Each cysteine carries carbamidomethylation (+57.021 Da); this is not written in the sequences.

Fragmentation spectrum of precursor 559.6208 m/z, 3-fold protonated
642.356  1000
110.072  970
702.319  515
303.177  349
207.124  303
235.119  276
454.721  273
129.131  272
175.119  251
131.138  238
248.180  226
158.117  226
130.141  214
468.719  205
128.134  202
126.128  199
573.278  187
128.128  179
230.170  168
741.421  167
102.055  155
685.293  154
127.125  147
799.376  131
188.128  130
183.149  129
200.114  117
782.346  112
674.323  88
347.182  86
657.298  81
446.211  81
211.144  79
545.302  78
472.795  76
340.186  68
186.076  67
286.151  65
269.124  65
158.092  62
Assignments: y1 +R = 175.119 | y2 +Q = 303.177 | y4 +LE = 545.302 | y5 +P = 642.356 | y6 +V = 741.421 | b1 +(+43.01)-R = 200.114 | b2 +F = 347.182 | b4 +PE = 573.278 | b5 +E = 702.319 | b6 +P = 799.376 | b7^2 +H = 468.719 | y1-NH3 = 158.092 | y2-NH3 = 286.151 | b5-NH3 = 685.293 | b6-NH3 = 782.346 | a5 = 674.323 | internal PL-CO = 183.149 | internal PH-CO = 207.124 | internal PL = 211.144 | internal PH = 235.119 | internal PLE = 340.186 | Imm-E = 102.055 | Imm-H = 110.072
Best candidate: (+43.01)-RFPEEPHVPLEQR (prob. 0.99)
Calculated mass: 1675.8431 Da | Mass error: -1.5 ppm | Intensity explained: 66% | Organism: Homo sapiens | Observed mass: 1675.841 Da | Order taken from the database: P3-E4, L10-E11

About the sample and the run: The sample was prepared from Homo sapiens. Experimental condition: strain: U1810; material: lung cancer cell line cells; time: 32 h after transfection; method: TMT-10plex, HiRIEF, Q Exactive. Digestion enzyme: trypsin. Fragmentation used: HCD.